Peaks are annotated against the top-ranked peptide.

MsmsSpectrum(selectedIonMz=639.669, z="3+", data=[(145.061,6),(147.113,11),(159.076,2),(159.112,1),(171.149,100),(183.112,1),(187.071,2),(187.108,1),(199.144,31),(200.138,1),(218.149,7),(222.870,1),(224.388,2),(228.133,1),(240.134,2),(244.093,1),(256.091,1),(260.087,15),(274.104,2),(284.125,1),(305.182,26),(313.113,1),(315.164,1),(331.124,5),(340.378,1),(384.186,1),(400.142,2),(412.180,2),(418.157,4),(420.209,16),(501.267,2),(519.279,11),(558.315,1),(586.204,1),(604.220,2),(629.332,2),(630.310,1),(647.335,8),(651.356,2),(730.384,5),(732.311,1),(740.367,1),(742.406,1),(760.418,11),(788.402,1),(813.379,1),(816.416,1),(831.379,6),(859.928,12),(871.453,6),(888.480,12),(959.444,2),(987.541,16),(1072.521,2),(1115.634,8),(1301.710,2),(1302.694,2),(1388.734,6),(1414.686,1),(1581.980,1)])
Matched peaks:
- y1, 147.113
- y2, 218.149
- y3, 305.182
- y4, 420.209
- y5, 519.279
- y6, 647.335
- y7, 760.418
- y8, 888.480
- y9, 987.541
- y10, 1115.634
- y10++, 558.315
- y12, 1301.710
- y12++, 651.356
- y13, 1388.734
- y14++, 730.384
- y16++, 816.416
- y17++, 859.928
- b2, 199.144
- y2-H2O, 200.138
- y5-H2O, 501.267
- y6-H2O, 629.332
- y6-NH3, 630.310
- y6-H2O++, 315.164
- y7-H2O, 742.406
- y8-NH3, 871.453
- a2, 171.149
- SG internal, 145.061
- AS internal, 159.076
- VS-CO internal, 159.112
- DA internal, 187.071
- VS internal, 187.108
- VQ internal, 228.133
- GDA internal, 244.093
- DAS-H2O internal, 256.091
- SGD internal, 260.087
- DAS internal, 274.104
- SGDA internal, 331.124
Leading candidate: VVSGDASGEKVQLQVDSAK
Match probability: 99%
Mods: none; Explained intensity: 89%; Backbone bonds with an ion: 15 of 18; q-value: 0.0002; Protein's organism: Verticillium dahliae; Neutral mass: 1915.985 Da; Order taken from the database: G4-D5, G8-E9

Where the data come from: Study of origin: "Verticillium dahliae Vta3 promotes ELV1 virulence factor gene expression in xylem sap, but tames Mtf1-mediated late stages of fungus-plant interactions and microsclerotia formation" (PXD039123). Organism of origin: Verticillium dahliae JR2. The study examines how the transcription factor Vta3 of the tomato wilt fungus Verticillium dahliae controls virulence genes and the regulator Mtf1. For proteomics, GFP-Trap pull-downs from the wild type, a free-GFP strain and a Vta3-GFP strain tested whether Mtf1 co-purifies with Vta3. Sample conditions: strain: JR2; material: mycelium; medium: potato dextrose medium; time: 5 days growth; extract: GFP-Trap pull-down eluate. Protease used: trypsin. The spectra were recorded on Q Exactive HF. Charge deconvolution was applied to those fragments whose charge was readable.